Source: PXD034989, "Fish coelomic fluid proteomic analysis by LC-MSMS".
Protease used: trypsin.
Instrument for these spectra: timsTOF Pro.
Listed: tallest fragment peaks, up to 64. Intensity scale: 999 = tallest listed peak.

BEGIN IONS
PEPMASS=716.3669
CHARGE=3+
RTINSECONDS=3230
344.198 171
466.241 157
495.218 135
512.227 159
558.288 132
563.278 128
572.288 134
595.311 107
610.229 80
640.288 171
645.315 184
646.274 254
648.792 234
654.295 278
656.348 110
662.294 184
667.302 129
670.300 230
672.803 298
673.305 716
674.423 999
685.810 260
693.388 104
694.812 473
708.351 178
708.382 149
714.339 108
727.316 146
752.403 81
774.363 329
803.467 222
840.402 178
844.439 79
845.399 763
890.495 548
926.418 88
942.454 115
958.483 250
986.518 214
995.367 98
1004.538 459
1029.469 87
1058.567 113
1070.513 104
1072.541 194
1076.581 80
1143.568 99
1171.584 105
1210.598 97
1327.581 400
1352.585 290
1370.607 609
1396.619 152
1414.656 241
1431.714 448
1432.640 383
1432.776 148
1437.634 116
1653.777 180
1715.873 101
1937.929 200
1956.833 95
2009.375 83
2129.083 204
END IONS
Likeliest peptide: AKEASASEALNANSEPVFAIK 99%
Modifications: none | Formula: C93H151N25O33 | Monoisotopic mass: 2146.0906 Da | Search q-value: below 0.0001 | Order taken from the database: A1-A6, P16-K21
Fragment ions: int PVF at 344.198, b6 at 558.288, b12-H2O^2+ at 563.278, b12^2+ at 572.288, y11^2+ at 595.311, b7 at 645.315, y6 at 674.423, b8 at 774.363, y7 at 803.467, b9 at 845.399, y8 at 890.495, b10 at 958.483, y9-H2O at 986.518, y9 at 1004.538, y10-NH3 at 1058.567, b11 at 1072.541, b12 at 1143.568